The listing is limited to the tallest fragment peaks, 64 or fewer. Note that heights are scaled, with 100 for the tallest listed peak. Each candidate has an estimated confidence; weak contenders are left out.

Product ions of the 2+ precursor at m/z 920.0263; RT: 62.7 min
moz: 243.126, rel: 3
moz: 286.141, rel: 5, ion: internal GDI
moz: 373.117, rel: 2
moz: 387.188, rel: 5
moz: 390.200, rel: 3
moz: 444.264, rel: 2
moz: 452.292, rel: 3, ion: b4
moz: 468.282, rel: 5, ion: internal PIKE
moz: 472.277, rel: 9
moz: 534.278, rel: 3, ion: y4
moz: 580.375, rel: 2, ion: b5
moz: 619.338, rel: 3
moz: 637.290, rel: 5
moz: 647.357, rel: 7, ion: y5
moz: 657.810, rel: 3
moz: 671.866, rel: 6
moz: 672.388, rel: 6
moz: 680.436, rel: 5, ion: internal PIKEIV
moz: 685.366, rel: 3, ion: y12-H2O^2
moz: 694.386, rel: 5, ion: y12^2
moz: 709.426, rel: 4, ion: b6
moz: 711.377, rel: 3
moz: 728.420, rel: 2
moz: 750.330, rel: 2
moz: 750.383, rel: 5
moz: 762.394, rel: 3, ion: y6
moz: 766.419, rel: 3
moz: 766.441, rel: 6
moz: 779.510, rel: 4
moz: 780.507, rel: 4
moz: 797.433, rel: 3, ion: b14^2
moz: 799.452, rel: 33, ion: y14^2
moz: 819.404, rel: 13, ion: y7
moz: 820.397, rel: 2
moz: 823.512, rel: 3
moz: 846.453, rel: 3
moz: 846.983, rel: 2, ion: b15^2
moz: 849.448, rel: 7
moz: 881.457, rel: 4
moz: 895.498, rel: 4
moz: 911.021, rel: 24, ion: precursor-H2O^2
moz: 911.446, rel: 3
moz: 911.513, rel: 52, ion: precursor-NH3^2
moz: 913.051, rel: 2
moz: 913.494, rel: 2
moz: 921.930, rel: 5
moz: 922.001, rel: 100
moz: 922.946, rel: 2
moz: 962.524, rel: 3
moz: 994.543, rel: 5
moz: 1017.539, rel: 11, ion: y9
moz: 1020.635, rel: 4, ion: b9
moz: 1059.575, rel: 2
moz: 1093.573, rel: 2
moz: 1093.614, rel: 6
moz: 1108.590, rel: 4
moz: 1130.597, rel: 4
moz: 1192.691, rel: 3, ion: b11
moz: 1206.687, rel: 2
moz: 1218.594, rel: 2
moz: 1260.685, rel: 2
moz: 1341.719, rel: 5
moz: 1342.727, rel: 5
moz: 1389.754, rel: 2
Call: QIPIKEIVVGDIC[Carbamidomethyl]QVK 0.99
Monoisotopic mass: 1838.0336 Da
Intensity explained: 42%
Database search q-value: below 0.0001
Measured neutral mass: 1838.038 Da
Order not fixed by the main ion series: Q1-I2, P3-I4, C13-Q14

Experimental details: Organism(s): Adineta vaga. The sample: material: whole animal soluble protein extract. The enzyme used for digestion was trypsin. MS instrument: timsTOF Pro.